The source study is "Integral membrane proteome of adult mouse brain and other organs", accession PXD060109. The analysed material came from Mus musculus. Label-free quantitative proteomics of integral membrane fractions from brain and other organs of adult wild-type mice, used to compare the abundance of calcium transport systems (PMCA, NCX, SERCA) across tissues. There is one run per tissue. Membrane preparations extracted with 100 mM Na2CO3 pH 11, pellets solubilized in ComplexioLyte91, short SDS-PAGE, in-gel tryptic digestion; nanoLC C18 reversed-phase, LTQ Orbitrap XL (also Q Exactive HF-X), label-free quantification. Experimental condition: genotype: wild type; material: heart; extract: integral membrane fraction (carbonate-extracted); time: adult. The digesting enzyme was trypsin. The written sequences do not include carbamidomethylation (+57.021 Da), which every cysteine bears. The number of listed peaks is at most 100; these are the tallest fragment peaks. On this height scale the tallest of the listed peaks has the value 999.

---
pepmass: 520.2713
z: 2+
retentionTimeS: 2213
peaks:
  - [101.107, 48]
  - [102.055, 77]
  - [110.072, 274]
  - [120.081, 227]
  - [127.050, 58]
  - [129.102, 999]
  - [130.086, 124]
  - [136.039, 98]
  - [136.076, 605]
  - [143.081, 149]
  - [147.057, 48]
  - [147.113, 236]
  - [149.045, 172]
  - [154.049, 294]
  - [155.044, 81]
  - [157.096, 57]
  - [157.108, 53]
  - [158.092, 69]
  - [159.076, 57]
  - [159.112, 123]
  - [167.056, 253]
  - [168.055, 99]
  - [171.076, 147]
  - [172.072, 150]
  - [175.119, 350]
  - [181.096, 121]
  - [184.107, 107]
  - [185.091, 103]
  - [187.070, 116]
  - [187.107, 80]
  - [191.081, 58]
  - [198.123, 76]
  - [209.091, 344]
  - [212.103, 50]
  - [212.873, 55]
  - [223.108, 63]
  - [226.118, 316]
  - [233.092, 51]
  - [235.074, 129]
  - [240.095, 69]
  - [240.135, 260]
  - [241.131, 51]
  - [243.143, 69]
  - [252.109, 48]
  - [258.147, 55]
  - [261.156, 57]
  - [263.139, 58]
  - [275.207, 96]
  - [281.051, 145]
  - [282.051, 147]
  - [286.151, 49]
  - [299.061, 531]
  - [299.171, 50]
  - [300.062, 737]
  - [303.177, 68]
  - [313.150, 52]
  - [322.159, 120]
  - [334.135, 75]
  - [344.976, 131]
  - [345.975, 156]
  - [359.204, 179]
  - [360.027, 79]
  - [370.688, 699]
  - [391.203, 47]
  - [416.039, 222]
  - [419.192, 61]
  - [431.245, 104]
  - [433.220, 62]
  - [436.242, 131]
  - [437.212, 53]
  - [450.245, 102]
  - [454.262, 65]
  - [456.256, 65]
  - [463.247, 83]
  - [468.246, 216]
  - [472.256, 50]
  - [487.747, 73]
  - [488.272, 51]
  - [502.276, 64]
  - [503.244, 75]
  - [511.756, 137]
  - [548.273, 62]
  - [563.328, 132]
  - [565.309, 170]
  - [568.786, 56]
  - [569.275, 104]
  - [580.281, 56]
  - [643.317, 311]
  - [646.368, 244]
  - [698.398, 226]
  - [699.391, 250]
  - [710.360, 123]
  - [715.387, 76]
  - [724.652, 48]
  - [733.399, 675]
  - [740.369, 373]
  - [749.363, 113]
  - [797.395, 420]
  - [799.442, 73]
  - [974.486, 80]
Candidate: NKSM[Oxidation]LFQR (confidence 90%)
PTMs: oxidation on M4; Elemental formula: C44H74N14O13S; Explained intensity: 21%; Cleavages seen: 7 of 7; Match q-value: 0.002; From protein: NADH dehydrogenase [ubiquinone] 1 beta subcomplex subunit 1 (Ndufb1, P0DN34); Measured neutral mass: 1038.528 Da; Residues whose order the peaks leave open: none
Fragment assignments:
immonium K	101.11
immonium F	120.08
y1-H2O	157.11
y1-NH3	158.09
y1	175.12
b2-NH3	226.12
b2	243.14
y2-NH3	286.15
y2	303.18
b3-NH3	313.15
b7 2+	433.22
y3	450.25
y7 2+	463.25
p-CH4SO 2+	488.27
p-NH3 2+	511.76
y4	563.33
y5-CH4SO	646.37
y5	710.36
y6-CH4SO	733.40
y6	797.40